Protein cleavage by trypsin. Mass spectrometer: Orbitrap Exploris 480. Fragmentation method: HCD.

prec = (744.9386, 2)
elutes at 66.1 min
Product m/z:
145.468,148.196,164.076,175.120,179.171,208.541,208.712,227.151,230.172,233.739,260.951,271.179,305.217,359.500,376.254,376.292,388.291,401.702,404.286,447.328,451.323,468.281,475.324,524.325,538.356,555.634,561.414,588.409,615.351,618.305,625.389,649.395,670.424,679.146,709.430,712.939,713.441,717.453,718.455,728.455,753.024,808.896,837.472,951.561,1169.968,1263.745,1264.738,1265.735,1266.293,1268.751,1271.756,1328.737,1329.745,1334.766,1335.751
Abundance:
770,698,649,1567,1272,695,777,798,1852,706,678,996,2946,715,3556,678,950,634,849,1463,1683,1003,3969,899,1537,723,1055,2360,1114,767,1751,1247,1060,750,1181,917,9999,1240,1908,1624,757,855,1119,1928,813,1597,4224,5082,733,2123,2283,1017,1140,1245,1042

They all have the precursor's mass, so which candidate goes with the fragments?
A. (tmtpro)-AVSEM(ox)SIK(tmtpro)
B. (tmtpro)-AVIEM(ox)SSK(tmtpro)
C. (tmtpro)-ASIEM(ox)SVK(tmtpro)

The answer is B, (tmtpro)-AVIEM(ox)SSK(tmtpro).

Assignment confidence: almost certain
Peak labels: b2 = 475.324, b1 = 376.254, whole tag = 305.217, b3 = 588.409, y3 = 625.389, y1 = 451.323, y2 = 538.356, a2 = 447.328, b4 = 717.453, y5-64 = 837.472, p-64^2+ = 712.939